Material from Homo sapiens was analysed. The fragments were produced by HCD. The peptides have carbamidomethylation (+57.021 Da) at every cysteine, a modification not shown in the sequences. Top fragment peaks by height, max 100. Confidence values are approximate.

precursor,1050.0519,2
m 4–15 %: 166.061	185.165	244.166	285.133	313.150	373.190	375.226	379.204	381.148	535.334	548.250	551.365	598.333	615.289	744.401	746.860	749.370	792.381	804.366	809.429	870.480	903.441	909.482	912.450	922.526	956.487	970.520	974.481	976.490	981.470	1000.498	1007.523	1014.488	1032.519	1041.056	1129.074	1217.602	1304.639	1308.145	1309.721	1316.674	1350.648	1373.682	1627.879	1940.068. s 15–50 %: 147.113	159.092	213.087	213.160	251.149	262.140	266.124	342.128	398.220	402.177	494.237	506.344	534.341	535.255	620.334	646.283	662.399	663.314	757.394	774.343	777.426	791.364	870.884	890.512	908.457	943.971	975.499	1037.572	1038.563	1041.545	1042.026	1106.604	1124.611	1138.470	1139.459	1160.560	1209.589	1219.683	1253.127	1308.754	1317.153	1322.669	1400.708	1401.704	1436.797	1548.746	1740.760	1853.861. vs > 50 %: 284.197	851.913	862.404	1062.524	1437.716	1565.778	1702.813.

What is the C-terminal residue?
K = lysine.

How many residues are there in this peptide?
Length: 18 residues.

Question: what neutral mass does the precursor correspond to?
From (m/z − 1.00728) × 2 we get 2098.089 Da.

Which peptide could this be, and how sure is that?
VLALHQDLFSLAQQCIDK (prob. 0.99)

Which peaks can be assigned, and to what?
147.113 [y1]; 185.165 [a2]; 213.160 [b2]; 251.149 [internal-LH]; 262.140 [y2]; 266.124 [internal-HQ]; 284.197 [b3]; 375.226 [y3]; 494.237 [internal-LHQD]; 506.344 [a5]; 534.341 [b5]; 535.255 [y4]; 646.283 [y5-NH3]; 662.399 [b6]; 663.314 [y5]; 774.343 [y6-NH3]; 777.426 [b7]; 791.364 [y6]; 851.913 [y14^2]; 862.404 [y7]; 890.512 [b8]; 908.457 [y15^2]; 943.971 [y16^2]; 975.499 [y8]; 1000.498 [y17^2]; 1037.572 [b9]; 1041.056 [p-H2O^2]; 1041.545 [p-NH3^2]; 1062.524 [y9]; 1106.604 [b10-H2O]; 1124.611 [b10]; 1209.589 [y10]; 1219.683 [b11-H2O]; 1308.754 [b12]; 1322.669 [y11]; 1436.797 [b13]; 1437.716 [y12]; 1548.746 [y13-NH3]; 1565.778 [y13]; 1702.813 [y14]
Likely interfering peptide: VICVNYLVGFCPEGPSCK/2 at m/z 1049.99, with 373.190 [b3]; 548.250 [y5]; 749.370 [b6]; 1138.470 [y10]